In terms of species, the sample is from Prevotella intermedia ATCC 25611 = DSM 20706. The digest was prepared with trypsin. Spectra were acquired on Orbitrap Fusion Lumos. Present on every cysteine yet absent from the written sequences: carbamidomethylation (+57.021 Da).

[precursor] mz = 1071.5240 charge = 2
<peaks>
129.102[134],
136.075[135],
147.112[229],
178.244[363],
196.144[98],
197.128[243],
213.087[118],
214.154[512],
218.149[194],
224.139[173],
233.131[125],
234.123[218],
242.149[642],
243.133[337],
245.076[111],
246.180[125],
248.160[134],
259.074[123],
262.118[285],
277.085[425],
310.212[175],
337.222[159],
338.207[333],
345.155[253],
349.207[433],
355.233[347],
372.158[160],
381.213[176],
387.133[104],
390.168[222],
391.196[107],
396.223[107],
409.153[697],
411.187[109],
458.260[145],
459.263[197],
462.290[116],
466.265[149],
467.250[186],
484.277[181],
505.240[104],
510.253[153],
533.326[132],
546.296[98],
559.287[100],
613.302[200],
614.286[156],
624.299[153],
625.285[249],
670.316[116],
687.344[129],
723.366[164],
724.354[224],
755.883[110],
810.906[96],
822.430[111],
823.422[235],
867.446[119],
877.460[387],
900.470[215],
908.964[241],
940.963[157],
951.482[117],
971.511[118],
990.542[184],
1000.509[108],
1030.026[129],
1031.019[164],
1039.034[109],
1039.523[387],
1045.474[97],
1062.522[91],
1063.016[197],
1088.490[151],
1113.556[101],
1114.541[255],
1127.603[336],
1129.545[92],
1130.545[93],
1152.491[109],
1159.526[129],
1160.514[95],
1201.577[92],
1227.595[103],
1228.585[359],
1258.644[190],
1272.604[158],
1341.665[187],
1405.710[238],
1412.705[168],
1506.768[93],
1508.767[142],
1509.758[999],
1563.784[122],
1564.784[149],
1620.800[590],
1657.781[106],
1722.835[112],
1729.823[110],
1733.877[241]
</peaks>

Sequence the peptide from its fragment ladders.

Precursor neutral mass is 2141.033 Da (m/z 1071.5240, charge state 2+).

Beginning at water plus a proton (19.018), read the y ions from the C-terminus:
y1 147.112: +128.094 = K
y2 248.160: +101.048 = T
y3 349.207: +101.047 = T
y4 462.290: +113.083 = L/I
y5 533.326: +71.036 = A
y? 877.460: +344.134 = residues not identified by this step
y? 990.542: +113.082 = L/I
y? 1127.603: +137.061 = H
y? 1258.644: +131.041 = M
y? 1405.710: +147.066 = F
y? 1506.768: +101.058 = T
y? 1563.784: +57.016 = G
y? 1620.800: +57.016 = G
y? 1733.877: +113.077 = L/I
From the final y ion to the whole peptide (MH+): 408.16 = residues not identified by this step

For the b series, read from the N-terminus and start from a proton (1.007):
b2 262.118: +261.111 = a gap that fits F + N (order open)
b3 409.153: +147.035 = M(+15.99)
b? 1152.491: +743.338 = residues not identified by this step

So far the sequence reads <gap 261.111>M[+15.9949]LGGTFMHL<gap 344.134>ALTTK, with masses in place of the unread parts. I and L are not distinguished.

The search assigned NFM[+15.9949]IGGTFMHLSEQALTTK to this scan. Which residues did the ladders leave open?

261.111 = NF (calculated 261.111)
344.134 = SEQ (calculated 344.133)
The peptide's calculated mass is 2141.029 Da.

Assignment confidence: confident, 99%
Explained peaks:
- 147.112: y1
- 248.160: y2
- 349.207: y3
- 462.290: y4
- 533.326: y5
- 877.460: y8
- 990.542: y9
- 1127.603: y10
- 1258.644: y11
- 1405.710: y12
- 1506.768: y13
- 1563.784: y14
- 1620.800: y15
- 810.906: y15²⁺
- 1733.877: y16
- 867.446: y16²⁺
- 940.963: y17²⁺
- 262.118: b2
- 409.153: b3
- 1152.491: b10
- 129.102: y1-H2O
- 908.964: y17-CH4SO²⁺
- 345.155: b3-CH4SO
- 1088.490: b10-CH4SO
- 1201.577: b11-CH4SO
- 1729.823: b16-CH4SO
- 234.123: a2
- 1039.523: parent-CH4SO²⁺
- 1062.522: parent-H2O²⁺
- 1063.016: parent-H2O²⁺ M+1
- 1564.784: y14 M+1
Probably mixed in: QLIEM[+15.9949]PALNYQVVNEYAK, charge 2, m/z 1070.04; its peaks: y2 218.149, b2 242.149, b3 355.233, y3 381.213, b4 484.277, y4 510.253, y5 624.299, y6 723.366, y7 822.430, y9 1113.556, y10 1227.595, y13 1508.767